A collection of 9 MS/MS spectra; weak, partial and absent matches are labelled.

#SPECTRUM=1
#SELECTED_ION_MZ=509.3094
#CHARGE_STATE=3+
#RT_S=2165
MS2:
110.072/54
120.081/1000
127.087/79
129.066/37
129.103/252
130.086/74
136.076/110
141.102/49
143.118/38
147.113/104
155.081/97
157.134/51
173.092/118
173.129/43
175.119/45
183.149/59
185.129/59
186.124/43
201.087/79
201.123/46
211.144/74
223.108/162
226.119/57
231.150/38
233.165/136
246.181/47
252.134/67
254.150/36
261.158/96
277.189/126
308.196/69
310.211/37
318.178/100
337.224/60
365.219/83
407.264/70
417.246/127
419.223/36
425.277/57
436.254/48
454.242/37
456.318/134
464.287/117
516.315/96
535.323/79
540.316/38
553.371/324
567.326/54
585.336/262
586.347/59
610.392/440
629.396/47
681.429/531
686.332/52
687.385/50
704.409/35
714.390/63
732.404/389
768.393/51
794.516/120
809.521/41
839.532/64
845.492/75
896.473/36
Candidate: K(cam)QGTIFLAGPPLVK
Confidence: 45%
Other possibilities: (cam)-KQGTIFLAGPPLVK (40%)
The site of the modification is ambiguous.
Peak annotations for the first candidate: y1 at 147.113, y2 at 246.181, y4 at 456.318, y5 at 553.371, y5^2 at 277.189, y6 at 610.392, y7 at 681.429, y8 at 794.516, b5 at 585.336, b6 at 732.404, b7 at 845.492, y1-H2O at 129.103, y1-NH3 at 130.086, b4-H2O at 454.242, b5-H2O at 567.326, b6-H2O at 714.390, a6 at 704.409, GP-CO internal at 127.087, AG internal at 129.066, GP internal at 155.081, LA-CO internal at 157.134, PL-CO internal at 183.149, LA internal at 185.129, PL internal at 211.144, AGP internal at 226.119, IF-CO internal at 233.165, GPP internal at 252.134, IF internal at 261.158, PPL internal at 308.196, PLV internal at 310.211, GPPL internal at 365.219, PPLV internal at 407.264, F immonium at 120.081

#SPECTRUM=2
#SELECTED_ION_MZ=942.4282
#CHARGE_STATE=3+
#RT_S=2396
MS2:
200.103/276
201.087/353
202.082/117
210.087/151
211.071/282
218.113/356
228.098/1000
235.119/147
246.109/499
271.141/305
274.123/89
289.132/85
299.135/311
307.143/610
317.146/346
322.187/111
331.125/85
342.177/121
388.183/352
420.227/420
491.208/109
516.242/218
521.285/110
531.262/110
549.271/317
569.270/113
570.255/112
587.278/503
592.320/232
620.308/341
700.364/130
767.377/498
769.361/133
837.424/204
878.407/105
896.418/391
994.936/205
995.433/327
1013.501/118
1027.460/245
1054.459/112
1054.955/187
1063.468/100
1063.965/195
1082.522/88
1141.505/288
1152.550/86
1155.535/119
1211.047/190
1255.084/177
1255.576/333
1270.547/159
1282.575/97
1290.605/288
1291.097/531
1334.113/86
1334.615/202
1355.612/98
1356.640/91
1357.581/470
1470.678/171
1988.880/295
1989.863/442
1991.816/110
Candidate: (cam)-TSAAQAIHPGC(cam)GFLSENMEFAELC(cam)K
Confidence: 85%
Order not shown by the fragments: P9-F13, C24-K25
Peak annotations: y2 at 307.143, y3 at 420.227, y4 at 549.271, y5 at 620.308, y6 at 767.377, y7 at 896.418, y8 at 1027.460, y9 at 1141.505, y10 at 1270.547, y11 at 1357.581, y12 at 1470.678, y17 at 1988.880, y17^2 at 994.936, y18^2 at 1063.468, y20^2 at 1155.535, y22^2 at 1255.084, y23^2 at 1290.605, y24^2 at 1334.113, b2 at 246.109, b3 at 317.146, b4 at 388.183, b5 at 516.242, b6 at 587.278, b7 at 700.364, b8 at 837.424, b13 at 1355.612, y2-H2O at 289.132, y4-H2O at 531.262, y7-H2O at 878.407, y18-H2O^2 at 1054.459, y18-NH3^2 at 1054.955, y21-NH3^2 at 1211.047, b2-H2O at 228.098, b3-H2O at 299.135, b6-H2O at 569.270, b6-NH3 at 570.255, b15-H2O^2 at 769.361, a2 at 218.113, AQ internal at 200.103, AE internal at 201.087, HP internal at 235.119, AAQ internal at 271.141, LC(cam) internal at 274.123, AIH internal at 322.187, SEN internal at 331.125, AAQA internal at 342.177, y17^2 M+1 at 995.433, y18^2 M+1 at 1063.965, y22^2 M+1 at 1255.576, y23^2 M+1 at 1291.097, y24^2 M+1 at 1334.615

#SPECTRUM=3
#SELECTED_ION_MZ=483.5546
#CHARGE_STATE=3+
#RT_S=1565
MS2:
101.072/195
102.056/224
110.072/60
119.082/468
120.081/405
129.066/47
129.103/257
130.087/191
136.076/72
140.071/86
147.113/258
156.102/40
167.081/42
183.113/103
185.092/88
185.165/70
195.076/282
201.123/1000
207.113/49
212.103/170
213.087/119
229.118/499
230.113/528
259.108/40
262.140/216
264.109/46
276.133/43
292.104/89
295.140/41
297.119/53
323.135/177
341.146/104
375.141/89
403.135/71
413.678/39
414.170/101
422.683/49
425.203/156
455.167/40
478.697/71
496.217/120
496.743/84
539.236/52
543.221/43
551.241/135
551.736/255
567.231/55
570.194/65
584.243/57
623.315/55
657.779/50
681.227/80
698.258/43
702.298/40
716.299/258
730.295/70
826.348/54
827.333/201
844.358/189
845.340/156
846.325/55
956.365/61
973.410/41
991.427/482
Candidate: VETQFQN(-nh3)GHYDK
Confidence: 65%
Peak annotations: y1 at 147.113, y2 at 262.140, y3 at 425.203, y6 at 716.299, y7 at 844.358, y7^2 at 422.683, y8 at 991.427, y8^2 at 496.217, b2 at 229.118, y1-H2O at 129.103, y1-NH3 at 130.087, y7-H2O at 826.348, y7-NH3 at 827.333, y7-H2O^2 at 413.678, y7-NH3^2 at 414.170, y8-H2O at 973.410, y9-H2O^2 at 551.241, y9-NH3^2 at 551.736, a2 at 201.123, TQ-H2O internal at 212.103, TQ internal at 230.113, QF internal at 276.133, N(-nh3)GH internal at 292.104, N(-nh3)GHY internal at 455.167, Q immonium at 101.072, E immonium at 102.056, H immonium at 110.072, F immonium at 120.081, Y immonium at 136.076

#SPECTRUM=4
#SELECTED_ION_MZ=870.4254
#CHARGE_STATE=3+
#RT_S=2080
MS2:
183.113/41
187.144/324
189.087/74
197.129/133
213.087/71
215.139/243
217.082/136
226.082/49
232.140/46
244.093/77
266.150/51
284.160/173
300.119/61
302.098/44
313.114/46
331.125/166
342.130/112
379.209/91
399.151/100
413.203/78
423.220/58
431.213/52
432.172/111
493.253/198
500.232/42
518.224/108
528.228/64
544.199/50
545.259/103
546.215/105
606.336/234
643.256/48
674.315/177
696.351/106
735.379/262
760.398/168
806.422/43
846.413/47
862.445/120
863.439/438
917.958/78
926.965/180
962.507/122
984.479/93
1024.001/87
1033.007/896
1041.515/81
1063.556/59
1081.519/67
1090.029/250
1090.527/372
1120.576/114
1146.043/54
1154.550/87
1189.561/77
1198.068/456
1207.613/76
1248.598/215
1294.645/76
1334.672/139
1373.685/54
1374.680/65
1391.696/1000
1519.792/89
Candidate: not identified

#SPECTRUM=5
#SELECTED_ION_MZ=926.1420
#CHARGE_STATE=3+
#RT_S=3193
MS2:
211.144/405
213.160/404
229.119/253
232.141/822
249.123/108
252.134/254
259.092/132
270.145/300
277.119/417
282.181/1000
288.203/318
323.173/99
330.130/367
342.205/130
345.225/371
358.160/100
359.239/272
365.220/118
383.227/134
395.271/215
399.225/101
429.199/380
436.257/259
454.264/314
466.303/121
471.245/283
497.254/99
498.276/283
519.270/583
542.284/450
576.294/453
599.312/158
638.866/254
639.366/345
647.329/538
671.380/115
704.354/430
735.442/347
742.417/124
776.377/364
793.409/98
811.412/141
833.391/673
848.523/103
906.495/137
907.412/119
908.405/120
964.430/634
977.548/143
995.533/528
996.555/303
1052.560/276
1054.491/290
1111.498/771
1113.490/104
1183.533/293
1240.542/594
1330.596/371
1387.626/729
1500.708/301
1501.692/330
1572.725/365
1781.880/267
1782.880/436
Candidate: IVEEAPATIAPLAIFEFME(cam)QC(cam)AIR
Confidence: 70%
Peak annotations: y2 at 288.203, y3 at 359.239, y4 at 519.270, y5 at 647.329, y6 at 833.391, y7 at 964.430, y8 at 1111.498, y9 at 1240.542, y10 at 1387.626, y11 at 1500.708, y14 at 1781.880, b2 at 213.160, b3 at 342.205, b4 at 471.245, b5 at 542.284, b8 at 811.412, b10 at 995.533, b8-H2O at 793.409, b9-H2O at 906.495, b10-H2O at 977.548, PAT-H2O internal at 252.134, PAT internal at 270.145, IAP internal at 282.181, EEA internal at 330.130, VEE internal at 358.160, PATI internal at 383.227, VEEA internal at 429.199, PATIA internal at 454.264, PLAIFE internal at 671.380, y14 M+1 at 1782.880

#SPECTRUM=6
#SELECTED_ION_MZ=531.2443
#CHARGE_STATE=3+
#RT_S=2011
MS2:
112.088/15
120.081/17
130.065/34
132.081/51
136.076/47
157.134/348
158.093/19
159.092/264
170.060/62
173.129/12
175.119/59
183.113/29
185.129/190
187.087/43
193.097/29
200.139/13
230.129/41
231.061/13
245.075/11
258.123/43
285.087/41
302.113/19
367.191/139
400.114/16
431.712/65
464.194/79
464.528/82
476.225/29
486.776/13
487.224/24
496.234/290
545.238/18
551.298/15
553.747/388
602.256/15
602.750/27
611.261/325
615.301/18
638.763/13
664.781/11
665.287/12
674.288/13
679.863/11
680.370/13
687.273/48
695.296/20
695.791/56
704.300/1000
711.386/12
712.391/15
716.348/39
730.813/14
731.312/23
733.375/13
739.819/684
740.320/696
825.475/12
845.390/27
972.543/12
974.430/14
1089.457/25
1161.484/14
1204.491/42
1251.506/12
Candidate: IAWDDEETRD(-h2o)GFR
Confidence: 85%
Order not shown by the fragments: T8-R9, D10-F12
Peak annotations: y1 at 175.119, y4 at 476.225, y6 at 733.375, y6^2 at 367.191, y7^2 at 431.712, y8^2 at 496.234, y9^2 at 553.747, y10^2 at 611.261, y11^2 at 704.300, y12^2 at 739.819, b2 at 185.129, y1-NH3 at 158.093, y5-NH3 at 615.301, y6-NH3 at 716.348, y7-NH3 at 845.390, y8-NH3 at 974.430, y8-H2O^2 at 487.224, y9-NH3 at 1089.457, y9-NH3^2 at 545.238, y10-NH3 at 1204.491, y10-H2O^2 at 602.256, y10-NH3^2 at 602.750, y11-H2O^2 at 695.296, y11-NH3^2 at 695.791, y12-H2O^2 at 730.813, y12-NH3^2 at 731.312, a2 at 157.134, AW-CO internal at 230.129, DD internal at 231.061, DE internal at 245.075, AW internal at 258.123, WD internal at 302.113, R-NH3 immonium at 112.088, F immonium at 120.081, W immonium at 159.092, y12^2 M+1 at 740.320

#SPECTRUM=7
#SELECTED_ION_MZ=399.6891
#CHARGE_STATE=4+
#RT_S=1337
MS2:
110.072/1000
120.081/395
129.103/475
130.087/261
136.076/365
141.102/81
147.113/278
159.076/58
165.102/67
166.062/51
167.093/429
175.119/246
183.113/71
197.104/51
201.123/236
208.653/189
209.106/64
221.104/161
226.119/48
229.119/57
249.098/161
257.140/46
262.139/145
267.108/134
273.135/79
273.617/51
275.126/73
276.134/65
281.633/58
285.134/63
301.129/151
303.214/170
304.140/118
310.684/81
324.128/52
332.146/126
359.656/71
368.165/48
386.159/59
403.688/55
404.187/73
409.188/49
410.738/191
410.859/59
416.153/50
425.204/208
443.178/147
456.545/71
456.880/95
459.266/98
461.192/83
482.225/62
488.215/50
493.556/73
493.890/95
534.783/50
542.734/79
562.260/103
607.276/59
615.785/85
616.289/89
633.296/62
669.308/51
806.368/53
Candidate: VEHH(cam)FQQAHYDK
Confidence: 50%
Other possibilities: VEH(cam)HFQQAHYDK (10%)
The site of the modification is ambiguous.
Peak annotations for the first candidate: y1 at 147.113, y2 at 262.139, y3 at 425.204, y4 at 562.260, y4^2 at 281.633, y5 at 633.296, y9^2 at 615.785, y9^3 at 410.859, y10^3 at 456.545, b2 at 229.119, b7^2 at 482.225, y1-H2O at 129.103, y1-NH3 at 130.087, y9-NH3^2 at 607.276, b6-H2O^2 at 409.188, a2 at 201.123, EH-H2O internal at 249.098, EH internal at 267.108, HY-CO internal at 273.135, FQ internal at 276.134, HY internal at 301.129, HH(cam) internal at 332.146, HYD internal at 416.153, EHH(cam)-H2O internal at 443.178, EHH(cam) internal at 461.192, H immonium at 110.072, F immonium at 120.081, Y immonium at 136.076, y10^3 M+1 at 456.880, y9^2 M+1 at 616.289

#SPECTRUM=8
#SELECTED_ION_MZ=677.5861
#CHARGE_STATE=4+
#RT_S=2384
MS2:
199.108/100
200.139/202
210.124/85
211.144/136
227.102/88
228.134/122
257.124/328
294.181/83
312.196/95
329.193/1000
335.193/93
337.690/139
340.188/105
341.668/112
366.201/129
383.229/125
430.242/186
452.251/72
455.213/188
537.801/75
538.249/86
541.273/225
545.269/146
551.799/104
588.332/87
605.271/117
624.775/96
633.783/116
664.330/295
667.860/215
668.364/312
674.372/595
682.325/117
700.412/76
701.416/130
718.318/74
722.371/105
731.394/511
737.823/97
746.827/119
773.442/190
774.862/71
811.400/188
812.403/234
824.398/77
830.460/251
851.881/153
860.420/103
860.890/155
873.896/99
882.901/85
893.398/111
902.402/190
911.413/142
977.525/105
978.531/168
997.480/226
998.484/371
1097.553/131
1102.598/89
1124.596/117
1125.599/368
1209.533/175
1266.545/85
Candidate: no confident match

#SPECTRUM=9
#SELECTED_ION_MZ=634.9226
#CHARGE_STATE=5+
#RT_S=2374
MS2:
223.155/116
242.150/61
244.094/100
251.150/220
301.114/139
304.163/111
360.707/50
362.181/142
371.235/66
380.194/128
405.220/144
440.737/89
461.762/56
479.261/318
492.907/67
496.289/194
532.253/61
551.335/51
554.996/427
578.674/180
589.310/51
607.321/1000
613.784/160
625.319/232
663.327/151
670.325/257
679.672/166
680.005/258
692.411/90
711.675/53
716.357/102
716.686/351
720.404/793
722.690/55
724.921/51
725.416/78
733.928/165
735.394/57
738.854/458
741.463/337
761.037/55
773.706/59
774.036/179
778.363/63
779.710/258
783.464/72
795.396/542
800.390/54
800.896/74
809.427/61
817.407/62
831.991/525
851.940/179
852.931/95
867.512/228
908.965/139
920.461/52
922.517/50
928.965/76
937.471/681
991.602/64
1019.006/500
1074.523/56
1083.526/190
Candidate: HIEVQILGDQ(deam)YGNILHLYERDC(cam)SIQR
Confidence: 55%
Other possibilities: HIEVQILGDQYGNILHLYERDC(cam)SIQR via the M+1 peak (40%)
A deamidated peptide is hard to tell from a heavier isotope of the unmodified one.
Peak annotations for the first candidate: y5 at 663.327, y8^2 at 532.253, y9^2 at 613.784, y10^2 at 670.325, y11^2 at 738.854, y11^3 at 492.907, y12^2 at 795.396, y13^2 at 851.940, y14^2 at 908.965, y15^2 at 937.471, y15^3 at 625.319, y16^2 at 1019.006, y16^3 at 679.672, y17^2 at 1083.526, y17^3 at 722.690, y18^3 at 761.037, b2 at 251.150, b3 at 380.194, b4 at 479.261, b5 at 607.321, b5^2 at 304.163, b6 at 720.404, b6^2 at 360.707, y15-NH3^2 at 928.965, y17-H2O^2 at 1074.523, b3-H2O at 362.181, b5-H2O at 589.310, a2 at 223.155, a6 at 692.411, QI internal at 242.150, y16^3 M+1 at 680.005

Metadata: Species sampled: Homo sapiens. Sample details: strain: HepG2; material: cells; genotype: overexpression of Flag/SBP-tagged PHF2; extract: streptavidin affinity pull-down; treatment: bait: Flag/SBP-PHF2. Proteolysis was carried out with trypsin. Data were collected with HCD fragmentation on Q Exactive.